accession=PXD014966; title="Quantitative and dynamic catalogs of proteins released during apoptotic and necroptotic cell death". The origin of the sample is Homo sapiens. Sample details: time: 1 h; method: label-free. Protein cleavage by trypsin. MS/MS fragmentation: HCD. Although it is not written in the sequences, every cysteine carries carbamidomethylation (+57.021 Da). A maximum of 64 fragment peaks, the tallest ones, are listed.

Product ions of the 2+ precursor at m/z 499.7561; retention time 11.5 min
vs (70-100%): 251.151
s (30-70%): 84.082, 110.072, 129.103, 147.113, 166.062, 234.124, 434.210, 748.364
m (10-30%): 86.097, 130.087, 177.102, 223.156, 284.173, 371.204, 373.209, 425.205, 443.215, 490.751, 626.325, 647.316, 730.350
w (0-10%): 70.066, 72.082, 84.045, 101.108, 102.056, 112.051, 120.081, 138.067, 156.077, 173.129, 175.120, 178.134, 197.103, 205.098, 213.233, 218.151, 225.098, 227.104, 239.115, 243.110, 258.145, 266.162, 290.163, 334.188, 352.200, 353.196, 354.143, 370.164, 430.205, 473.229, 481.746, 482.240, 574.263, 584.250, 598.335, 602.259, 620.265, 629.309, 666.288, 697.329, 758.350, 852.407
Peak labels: y1 +K at 147.113, y2 +H at 284.173, y3 +S at 371.204, y5 +FE at 647.316, y6 +T at 748.364, y7(2+) +H at 443.215, b2 +LH at 251.151, b3 +T at 352.200, b7 at 852.407, y1-18 at 129.103, y1-17 at 130.087, y2-18 at 266.162, y3-18 at 353.196, y4-18 at 482.240, y5-18 at 629.309, y6-18 at 730.350, y7-18(2+) at 434.210, b3-18 at 334.188, b6-18 at 697.329, a2 at 223.156, prec-18(2+) at 490.751, internal SH-28 at 197.103, internal SH at 225.098, internal HT at 239.115, internal ESH at 354.143, imm E-18 at 84.045, imm K-17 at 84.082, imm L/I at 86.097, imm K at 101.108, imm E at 102.056, imm H at 110.072, imm F at 120.081
Candidates, best first:
* LHTFESHK	high
Mods: none
Calculated monoisotopic mass: 997.4981 Da
Error: -0.5 ppm
Backbone bonds with an ion: 6 of 7
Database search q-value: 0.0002
Order taken from the database: F4-E5